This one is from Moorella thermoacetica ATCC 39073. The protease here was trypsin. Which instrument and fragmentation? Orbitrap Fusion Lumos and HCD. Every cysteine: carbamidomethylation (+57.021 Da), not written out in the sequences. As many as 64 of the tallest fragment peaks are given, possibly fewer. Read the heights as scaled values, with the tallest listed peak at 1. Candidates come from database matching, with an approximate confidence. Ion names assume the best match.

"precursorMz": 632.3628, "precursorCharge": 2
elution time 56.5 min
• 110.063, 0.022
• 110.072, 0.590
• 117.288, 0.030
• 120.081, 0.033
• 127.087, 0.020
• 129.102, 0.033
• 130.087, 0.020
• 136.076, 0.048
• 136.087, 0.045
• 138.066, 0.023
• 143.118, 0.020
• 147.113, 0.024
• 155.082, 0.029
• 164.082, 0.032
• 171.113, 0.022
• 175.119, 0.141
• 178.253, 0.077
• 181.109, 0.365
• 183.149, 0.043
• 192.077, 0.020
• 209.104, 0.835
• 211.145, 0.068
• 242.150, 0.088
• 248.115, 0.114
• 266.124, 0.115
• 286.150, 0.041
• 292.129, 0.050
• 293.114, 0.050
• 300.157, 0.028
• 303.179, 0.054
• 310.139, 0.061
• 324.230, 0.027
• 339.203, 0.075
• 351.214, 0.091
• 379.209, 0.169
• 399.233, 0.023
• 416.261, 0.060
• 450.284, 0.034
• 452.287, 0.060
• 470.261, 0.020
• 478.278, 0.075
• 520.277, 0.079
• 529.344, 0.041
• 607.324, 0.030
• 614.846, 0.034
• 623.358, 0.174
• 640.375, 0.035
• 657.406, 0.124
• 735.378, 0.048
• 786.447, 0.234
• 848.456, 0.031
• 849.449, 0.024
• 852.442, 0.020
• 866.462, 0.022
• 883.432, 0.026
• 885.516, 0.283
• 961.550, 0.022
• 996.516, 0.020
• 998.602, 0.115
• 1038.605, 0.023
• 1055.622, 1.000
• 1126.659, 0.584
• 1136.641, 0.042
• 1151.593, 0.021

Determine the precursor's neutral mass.
Subtract 1.00728 from the m/z and multiply the result by 2: 1262.711 Da.

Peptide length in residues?
A total of 11 residues.

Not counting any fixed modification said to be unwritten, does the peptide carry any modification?
No, none.

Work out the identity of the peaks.
175.119 = y1; 303.179 = y2; 416.261 = y3; 529.344 = y4; 657.406 = y5; 786.447 = y6; 885.516 = y7; 998.602 = y8; 1055.622 = y9; 1126.659 = y10; 209.104 = b2; 266.124 = b3; 379.209 = b4; 478.278 = b5; 607.324 = b6; 735.378 = b7; 848.456 = b8; 961.550 = b9; 286.150 = y2-NH3; 399.233 = y3-NH3; 640.375 = y5-NH3; 1038.605 = y9-NH3; 248.115 = b3-H2O; 181.109 = a2; 351.214 = a4; 450.284 = a5; 623.358 = precursor-H2O^2; 143.118 = internal-GL-CO; 171.113 = internal-GL; 242.150 = internal-QI; 470.261 = internal-LVEQ; 110.072 = imm H

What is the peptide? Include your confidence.
HAGLVEQILQR [confident, 99%]

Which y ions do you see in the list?
y1, y2, y3, y4, y5, y6, y7, y8, y9 and y10.